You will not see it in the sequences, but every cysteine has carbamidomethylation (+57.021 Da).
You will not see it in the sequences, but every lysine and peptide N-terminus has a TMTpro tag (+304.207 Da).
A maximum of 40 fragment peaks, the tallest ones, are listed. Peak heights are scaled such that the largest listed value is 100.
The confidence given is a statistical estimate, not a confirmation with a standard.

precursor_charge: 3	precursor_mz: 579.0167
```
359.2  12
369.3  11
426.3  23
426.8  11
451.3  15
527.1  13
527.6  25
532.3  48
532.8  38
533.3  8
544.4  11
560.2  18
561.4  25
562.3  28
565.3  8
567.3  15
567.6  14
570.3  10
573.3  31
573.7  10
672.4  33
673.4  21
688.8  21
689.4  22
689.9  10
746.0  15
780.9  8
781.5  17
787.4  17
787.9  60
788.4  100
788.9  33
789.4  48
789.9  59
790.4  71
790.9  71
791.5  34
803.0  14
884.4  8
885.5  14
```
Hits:
1. KNPDIAELAR: 99%
Modifications: only the fixed ones | Precursor mass error: -0.1 ppm | Bond coverage: 6 of 9 | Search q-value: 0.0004
Peak labels:
- y3, 359.2
- b1^2, 369.3
- b2^2, 426.3
- b4^2, 532.3
- precursor-18^3, 573.3
- y6, 672.4
- b7^2, 689.4
- b9^2, 780.9
- y7, 787.4
- y8, 884.4

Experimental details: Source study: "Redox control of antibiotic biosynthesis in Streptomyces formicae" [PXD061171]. The origin of the sample is Streptomyces formicae. Sample details: material: whole-cell biomass; medium: SFM agar; time: 5 days growth. Protein digestion was performed with trypsin. Tandem mass spectra were obtained on Orbitrap Eclipse by means of CID fragmentation. Fragment tolerance: 0.5 m/z.